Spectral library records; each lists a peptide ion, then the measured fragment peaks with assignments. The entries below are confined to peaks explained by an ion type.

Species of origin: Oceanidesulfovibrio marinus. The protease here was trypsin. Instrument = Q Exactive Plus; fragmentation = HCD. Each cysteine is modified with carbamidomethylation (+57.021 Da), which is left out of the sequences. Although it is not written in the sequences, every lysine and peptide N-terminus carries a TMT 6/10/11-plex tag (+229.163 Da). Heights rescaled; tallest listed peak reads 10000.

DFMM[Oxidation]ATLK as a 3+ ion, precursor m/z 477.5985
- 104.053; 2595 [immonium M]
- 120.081; 3223 [immonium F]
- 230.170; 4796 [cleaved tag]
- 345.196; 1954 [b1]
- 376.275; 10000 [y1]
- 464.269; 716 [a2]
- 489.359; 5541 [y2]
- 492.265; 4925 [b2]
- 590.406; 1997 [y3]
- 595.311; 608 [a3]
- 623.305; 6609 [b3]
- 643.433; 886 [y4-H2O]
- 661.443; 1408 [y4]
- 706.342; 664 [b4-CH4SO]
- 770.340; 1377 [b4]
How sure: 0.99

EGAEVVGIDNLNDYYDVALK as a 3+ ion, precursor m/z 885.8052
- 136.076; 3184 [immonium Y]
- 143.118; 608 [internal GI-CO]
- 171.113; 554 [internal GI]
- 200.139; 524 [internal NL-CO]
- 228.134; 593 [internal NL]
- 230.077; 1777 [internal DN]
- 230.170; 1556 [cleaved tag]
- 251.102; 512 [internal DY-CO]
- 279.097; 605 [internal DY]
- 286.139; 938 [internal GID]
- 343.160; 1469 [internal IDN]
- 359.214; 421 [b1]
- 376.275; 9390 [y1]
- 378.165; 331 [internal YDV]
- 385.208; 387 [internal EVVG]
- 393.139; 1025 [internal NDY]
- 400.182; 652 [internal GIDN]
- 442.160; 805 [internal DYY]
- 457.203; 570 [internal DNLN]
- 487.270; 798 [b3]
- 489.359; 7568 [y2]
- 560.396; 10000 [y3]
- 616.313; 2742 [b4]
- 659.465; 3667 [y4]
- 687.388; 590 [a5]
- 715.382; 6284 [b5]
- 774.492; 5005 [y5]
- 796.438; 320 [b6-H2O]
- 814.450; 7725 [b6]
- 871.472; 4937 [b7]
- 937.555; 3762 [y6]
- 956.566; 381 [a8]
- 984.556; 3882 [b8]
- 1099.583; 1681 [b9]
- 1213.626; 1707 [b10]
- 1215.641; 1107 [y8]
- 1326.709; 1019 [b11]
- 1329.690; 1360 [y9]
- 1555.779; 434 [b13]
How sure: 0.99